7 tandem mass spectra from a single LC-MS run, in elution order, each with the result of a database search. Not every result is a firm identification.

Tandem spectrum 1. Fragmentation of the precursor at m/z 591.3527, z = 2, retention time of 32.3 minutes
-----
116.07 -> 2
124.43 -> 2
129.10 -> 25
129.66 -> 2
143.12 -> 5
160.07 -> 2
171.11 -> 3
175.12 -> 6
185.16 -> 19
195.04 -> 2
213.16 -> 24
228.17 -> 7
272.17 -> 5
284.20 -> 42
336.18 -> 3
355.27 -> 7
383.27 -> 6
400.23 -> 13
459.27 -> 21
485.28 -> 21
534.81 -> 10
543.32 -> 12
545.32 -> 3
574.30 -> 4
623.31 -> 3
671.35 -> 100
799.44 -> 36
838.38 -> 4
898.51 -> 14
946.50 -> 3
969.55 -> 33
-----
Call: LVAVKPDGVQR
Reliability: 0.99
Chemical formula: C52H92N16O15
From protein: Nucleoside diphosphate kinase, mitochondrial (NME4, O00746)
Assigned peaks: {"int. VA-CO": 143.12, "int. VA": 171.11, "y1": 175.12, "a2": 185.16, "b2": 213.16, "int. VK": 228.17, "b3": 284.20, "y6 2+": 336.18, "a4": 355.27, "b4": 383.27, "y7 2+": 400.23, "y4": 459.27, "y9 2+": 485.28, "y10 2+": 534.81, "y5": 574.30, "y6": 671.35, "y7": 799.44, "y8": 898.51, "y9": 969.55}

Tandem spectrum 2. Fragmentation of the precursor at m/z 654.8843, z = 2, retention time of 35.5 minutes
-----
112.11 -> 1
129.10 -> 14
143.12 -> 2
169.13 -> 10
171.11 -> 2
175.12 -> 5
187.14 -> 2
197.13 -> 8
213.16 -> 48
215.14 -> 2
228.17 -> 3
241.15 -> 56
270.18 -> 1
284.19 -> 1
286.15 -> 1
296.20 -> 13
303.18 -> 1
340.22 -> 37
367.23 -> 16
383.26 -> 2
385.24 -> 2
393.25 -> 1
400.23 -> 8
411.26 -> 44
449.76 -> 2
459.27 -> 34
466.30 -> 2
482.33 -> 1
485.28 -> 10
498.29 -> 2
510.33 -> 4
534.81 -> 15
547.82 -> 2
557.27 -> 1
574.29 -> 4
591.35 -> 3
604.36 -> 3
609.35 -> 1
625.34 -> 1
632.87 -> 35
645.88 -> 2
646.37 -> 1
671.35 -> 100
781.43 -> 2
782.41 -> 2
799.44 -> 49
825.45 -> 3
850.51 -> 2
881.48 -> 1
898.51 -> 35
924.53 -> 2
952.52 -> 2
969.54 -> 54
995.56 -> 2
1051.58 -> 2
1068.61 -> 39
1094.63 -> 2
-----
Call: [Delta:H(2)C(2)]-TLVAVKPDGVQR
Reliability: 0.85
Runners-up: something unlisted (prob. 0.15)
From protein: Nucleoside diphosphate kinase, mitochondrial (NME4, O00746)
Assigned peaks: {"int. VA-CO": 143.12, "int. VA": 171.11, "y1": 175.12, "a2": 213.16, "int. VK": 228.17, "b2": 241.15, "int. VAV": 270.18, "int. LVA": 284.19, "y2-NH3": 286.15, "y2": 303.18, "b3": 340.22, "a4": 383.26, "b4-H2O": 393.25, "y7 2+": 400.23, "b4": 411.26, "y8 2+": 449.76, "y4": 459.27, "a5": 482.33, "y9 2+": 485.28, "b5": 510.33, "y10 2+": 534.81, "y5": 574.29, "y11 2+": 591.35, "parent-H2O 2+": 645.88, "parent-NH3 2+": 646.37, "y6": 671.35, "y7-H2O": 781.43, "y7-NH3": 782.41, "y7": 799.44, "b8": 850.51, "y8-NH3": 881.48, "y8": 898.51, "y9-NH3": 952.52, "y9": 969.54, "y10-NH3": 1051.58, "y10": 1068.61}

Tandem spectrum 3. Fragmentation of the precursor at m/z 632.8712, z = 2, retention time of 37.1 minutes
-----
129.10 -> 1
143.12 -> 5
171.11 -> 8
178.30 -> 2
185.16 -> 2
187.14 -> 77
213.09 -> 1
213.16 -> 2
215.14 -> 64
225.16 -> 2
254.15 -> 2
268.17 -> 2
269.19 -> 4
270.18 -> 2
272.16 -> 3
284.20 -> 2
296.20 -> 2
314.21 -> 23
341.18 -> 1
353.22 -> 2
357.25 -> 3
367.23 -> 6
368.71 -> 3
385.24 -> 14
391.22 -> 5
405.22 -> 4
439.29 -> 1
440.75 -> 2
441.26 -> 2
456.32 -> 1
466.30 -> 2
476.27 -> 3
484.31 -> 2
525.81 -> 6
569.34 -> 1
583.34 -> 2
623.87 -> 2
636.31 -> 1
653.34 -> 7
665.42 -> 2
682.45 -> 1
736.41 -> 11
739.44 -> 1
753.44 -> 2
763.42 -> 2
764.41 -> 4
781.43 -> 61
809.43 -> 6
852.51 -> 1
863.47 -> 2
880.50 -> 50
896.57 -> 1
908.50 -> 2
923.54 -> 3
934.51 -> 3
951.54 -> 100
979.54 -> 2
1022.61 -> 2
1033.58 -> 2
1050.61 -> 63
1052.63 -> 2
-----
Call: unknown

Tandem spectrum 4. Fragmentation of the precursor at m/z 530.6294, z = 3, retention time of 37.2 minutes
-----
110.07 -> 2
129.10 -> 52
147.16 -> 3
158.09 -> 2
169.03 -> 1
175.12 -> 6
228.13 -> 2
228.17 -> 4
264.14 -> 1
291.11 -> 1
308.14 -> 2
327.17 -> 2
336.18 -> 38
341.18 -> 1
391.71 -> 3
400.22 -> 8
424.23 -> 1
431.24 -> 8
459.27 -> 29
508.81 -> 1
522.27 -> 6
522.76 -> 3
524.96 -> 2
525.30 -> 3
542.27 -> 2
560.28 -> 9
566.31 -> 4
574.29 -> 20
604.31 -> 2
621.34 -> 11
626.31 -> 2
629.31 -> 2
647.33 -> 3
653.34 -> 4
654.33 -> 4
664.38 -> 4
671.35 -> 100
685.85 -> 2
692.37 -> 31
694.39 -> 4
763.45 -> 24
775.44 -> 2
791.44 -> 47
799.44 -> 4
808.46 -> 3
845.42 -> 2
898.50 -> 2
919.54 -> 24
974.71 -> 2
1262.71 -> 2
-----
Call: ERTLVAVKPDGVQR with a sodium ion in place of a proton (+21.982 Da); the site is not settled
Reliability: 0.90
From protein: Nucleoside diphosphate kinase, mitochondrial (NME4, O00746)
Assigned peaks: {"y1-NH3": 158.09, "y1": 175.12, "int. VQ": 228.13, "int. VK": 228.17, "b2-NH3": 291.11, "b2": 308.14, "y6-H2O 2+": 327.17, "y6 2+": 336.18, "y7-NH3 2+": 391.71, "y7 2+": 400.22, "y4": 459.27, "b4": 522.27, "parent-NH3 3+": 524.96, "parent-NH3 3+ iso1": 525.30, "b10 2+": 566.31, "y5": 574.29, "b5-NH3": 604.31, "b5": 621.34, "y6-H2O": 653.34, "y6-NH3": 654.33, "a6": 664.38, "y6": 671.35, "b6": 692.37, "a7": 763.45, "b7": 791.44, "y7": 799.44, "y8": 898.50, "b8": 919.54}

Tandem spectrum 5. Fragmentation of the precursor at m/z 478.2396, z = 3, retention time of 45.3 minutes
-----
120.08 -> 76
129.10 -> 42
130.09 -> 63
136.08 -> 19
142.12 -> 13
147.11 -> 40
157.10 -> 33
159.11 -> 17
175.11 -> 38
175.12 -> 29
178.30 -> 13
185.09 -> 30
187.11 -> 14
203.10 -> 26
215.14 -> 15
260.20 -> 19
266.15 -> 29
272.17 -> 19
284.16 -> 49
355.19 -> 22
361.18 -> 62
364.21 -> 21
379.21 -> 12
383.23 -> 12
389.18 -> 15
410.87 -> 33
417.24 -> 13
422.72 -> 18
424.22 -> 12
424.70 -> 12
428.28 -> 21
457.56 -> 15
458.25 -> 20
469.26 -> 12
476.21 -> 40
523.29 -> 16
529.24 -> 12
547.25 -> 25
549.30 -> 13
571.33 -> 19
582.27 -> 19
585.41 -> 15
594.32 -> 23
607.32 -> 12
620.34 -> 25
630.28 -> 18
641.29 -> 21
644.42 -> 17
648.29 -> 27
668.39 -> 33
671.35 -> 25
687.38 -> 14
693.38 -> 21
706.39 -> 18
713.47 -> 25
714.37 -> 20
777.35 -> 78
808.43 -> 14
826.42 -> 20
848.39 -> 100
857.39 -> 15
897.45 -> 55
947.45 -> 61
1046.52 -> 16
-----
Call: TTPSVVAFT[Dehydrated]ADGER
Reliability: 0.85
Runners-up: something unlisted (prob. 0.15)
Chemical formula: C62H97N17O22
From protein: Stress-70 protein, mitochondrial (HSPA9, P38646)
Assigned peaks: {"imm. F": 120.08, "a2": 175.11, "y1": 175.12, "b2-H2O": 185.09, "b2": 203.10, "int. PSV-H2O": 266.15, "int. PSV": 284.16, "y3": 361.18, "int. PSVV": 383.23, "y7 2+": 389.18, "y12 3+": 410.87, "y8 2+": 424.70, "y4": 476.21, "y5-H2O": 529.24, "y5": 547.25, "y6": 630.28, "y7": 777.35, "y8": 848.39, "y9": 947.45, "y10": 1046.52}

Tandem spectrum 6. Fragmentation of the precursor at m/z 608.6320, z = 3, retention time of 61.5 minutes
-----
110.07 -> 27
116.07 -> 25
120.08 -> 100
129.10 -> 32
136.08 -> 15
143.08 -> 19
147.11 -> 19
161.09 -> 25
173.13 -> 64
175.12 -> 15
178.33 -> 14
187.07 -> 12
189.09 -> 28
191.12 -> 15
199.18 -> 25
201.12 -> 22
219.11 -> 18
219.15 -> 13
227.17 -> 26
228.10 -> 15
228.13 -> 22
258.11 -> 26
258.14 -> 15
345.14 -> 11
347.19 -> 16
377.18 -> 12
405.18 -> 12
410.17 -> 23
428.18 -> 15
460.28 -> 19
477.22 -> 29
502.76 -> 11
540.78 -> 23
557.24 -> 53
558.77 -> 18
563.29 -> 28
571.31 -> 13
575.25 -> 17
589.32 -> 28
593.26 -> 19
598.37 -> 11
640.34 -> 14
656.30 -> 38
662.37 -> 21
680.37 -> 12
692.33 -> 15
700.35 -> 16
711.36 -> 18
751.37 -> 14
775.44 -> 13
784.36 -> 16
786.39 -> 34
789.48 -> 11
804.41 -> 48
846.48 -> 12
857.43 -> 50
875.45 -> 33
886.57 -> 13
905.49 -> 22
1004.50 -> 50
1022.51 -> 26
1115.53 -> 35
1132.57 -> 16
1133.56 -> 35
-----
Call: unknown

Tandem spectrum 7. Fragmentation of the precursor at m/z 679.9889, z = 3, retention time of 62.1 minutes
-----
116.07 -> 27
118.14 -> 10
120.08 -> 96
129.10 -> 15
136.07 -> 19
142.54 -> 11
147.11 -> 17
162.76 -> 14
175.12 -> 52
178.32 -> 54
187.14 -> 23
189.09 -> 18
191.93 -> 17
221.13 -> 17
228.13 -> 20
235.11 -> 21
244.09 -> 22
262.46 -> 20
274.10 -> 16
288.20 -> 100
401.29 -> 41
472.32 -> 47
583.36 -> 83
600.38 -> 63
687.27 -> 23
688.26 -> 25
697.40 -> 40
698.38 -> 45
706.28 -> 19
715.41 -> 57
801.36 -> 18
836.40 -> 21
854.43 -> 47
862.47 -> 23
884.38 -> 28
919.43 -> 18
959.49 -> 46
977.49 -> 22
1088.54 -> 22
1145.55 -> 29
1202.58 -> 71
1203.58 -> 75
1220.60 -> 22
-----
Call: no confident match

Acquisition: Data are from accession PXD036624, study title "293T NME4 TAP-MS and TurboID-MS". The biological source of the sample is Homo sapiens. Sample details: strain: HEK293T; material: cells; treatment: bait: NME4. Proteolysis was carried out with trypsin. Mass spectrometer: Q Exactive HF. Fragmentation method: HCD.